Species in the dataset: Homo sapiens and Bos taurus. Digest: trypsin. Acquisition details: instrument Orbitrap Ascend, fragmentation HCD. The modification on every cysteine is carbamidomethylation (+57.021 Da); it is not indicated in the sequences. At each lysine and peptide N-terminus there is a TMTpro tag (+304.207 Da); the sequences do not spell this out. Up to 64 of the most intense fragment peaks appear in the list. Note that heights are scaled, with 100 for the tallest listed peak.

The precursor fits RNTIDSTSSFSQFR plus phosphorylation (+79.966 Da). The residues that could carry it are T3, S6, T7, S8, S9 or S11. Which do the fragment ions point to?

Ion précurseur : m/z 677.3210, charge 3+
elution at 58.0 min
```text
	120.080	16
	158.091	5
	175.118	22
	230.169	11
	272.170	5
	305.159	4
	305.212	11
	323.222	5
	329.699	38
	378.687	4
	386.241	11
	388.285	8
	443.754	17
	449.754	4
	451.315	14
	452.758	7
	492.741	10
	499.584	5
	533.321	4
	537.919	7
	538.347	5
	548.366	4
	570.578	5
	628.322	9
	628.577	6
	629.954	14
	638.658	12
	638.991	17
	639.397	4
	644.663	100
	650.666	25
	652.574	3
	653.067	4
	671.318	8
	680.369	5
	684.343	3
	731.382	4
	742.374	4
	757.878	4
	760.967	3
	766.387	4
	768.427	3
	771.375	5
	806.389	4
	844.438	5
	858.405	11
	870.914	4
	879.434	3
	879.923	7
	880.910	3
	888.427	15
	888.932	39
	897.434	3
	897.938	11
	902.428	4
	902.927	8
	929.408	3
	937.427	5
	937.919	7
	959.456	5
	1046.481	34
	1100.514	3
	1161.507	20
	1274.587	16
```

Site: T3. Peptide: RNT(ph)IDSTSSFSQFR. The observation of y9+ at 1046.481, y10+ at 1161.507 and y11+ at 1274.587 is consistent with T3 and inconsistent with S6. T3 fits y9+ at 1046.481, y10+ at 1161.507 and y11+ at 1274.587; the alternative, T7, fails to. Compatible with y9+ at 1046.481, y10+ at 1161.507 and y11+ at 1274.587: T3. Not compatible: S8.

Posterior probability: 99%
Ions assigned: 120.080 = Imm-F | 158.091 = y1-NH3+ | 175.118 = y1+ | 305.159 = y2-NH3+ | 305.212 = tag ion | 329.699 = b3-H3PO4++ | 378.687 = b3++ | 386.241 = b4-H3PO4++ | 443.754 = b5-H3PO4++ | 492.741 = b5++ | 644.663 = prec-H3PO4+++ | 671.318 = prec-H2O+++ | 684.343 = y5+ | 771.375 = y6+ | 858.405 = y7+ | 879.434 = b13-H3PO4++ | 959.456 = y8+ | 1046.481 = y9+ | 1161.507 = y10+ | 1274.587 = y11+